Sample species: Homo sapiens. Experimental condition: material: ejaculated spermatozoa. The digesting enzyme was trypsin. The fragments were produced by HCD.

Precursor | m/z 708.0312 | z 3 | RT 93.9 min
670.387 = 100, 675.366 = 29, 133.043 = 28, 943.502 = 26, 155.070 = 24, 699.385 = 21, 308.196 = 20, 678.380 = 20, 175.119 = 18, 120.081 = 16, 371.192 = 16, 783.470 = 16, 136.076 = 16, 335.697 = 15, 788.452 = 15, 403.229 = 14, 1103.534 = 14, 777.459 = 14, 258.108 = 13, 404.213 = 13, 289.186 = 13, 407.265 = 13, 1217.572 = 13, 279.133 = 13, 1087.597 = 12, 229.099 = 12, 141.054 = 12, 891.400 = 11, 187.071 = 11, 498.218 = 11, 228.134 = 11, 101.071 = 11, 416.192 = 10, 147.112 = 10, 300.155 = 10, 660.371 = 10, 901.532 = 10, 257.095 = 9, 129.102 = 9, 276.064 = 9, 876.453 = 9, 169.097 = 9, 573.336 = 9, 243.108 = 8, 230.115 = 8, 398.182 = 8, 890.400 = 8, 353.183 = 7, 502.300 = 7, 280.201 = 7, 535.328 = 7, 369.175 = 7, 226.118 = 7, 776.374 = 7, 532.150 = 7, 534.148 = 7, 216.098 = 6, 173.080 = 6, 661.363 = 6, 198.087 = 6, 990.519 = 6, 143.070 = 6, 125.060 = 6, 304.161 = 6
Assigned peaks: 670.387: y6; 133.043: imm(C(cam)); 943.502: y8; 308.196: internal LPP; 678.380: b6; 175.119: y1; 371.192: b3; 783.470: y7; 335.697: y6^2; 403.229: y3; 1103.534: y9; 258.108: b2; 407.265: internal PPIV; 1217.572: y10; 228.134: internal VQ; 101.071: a1; 660.371: b6-H2O; 876.453: y15^2; 169.097: internal PA; 573.336: y5; 243.108: internal QN; 230.115: a2; 353.183: b3-H2O; 502.300: y4; 304.161: y2
Assignment: QELPPIVQNC[Carbamidomethyl]C[Carbamidomethyl]LPAVVER - very strong
Chemical formula: C91H152N26O28S2 | Calculated mass: 2121.0711 Da | Mass error: +0.3 ppm | Backbone bonds with an ion: 13 of 17 | Source protein: Glutathione S-transferase C-terminal domain-containing protein (GSTCD, Q8NEC7)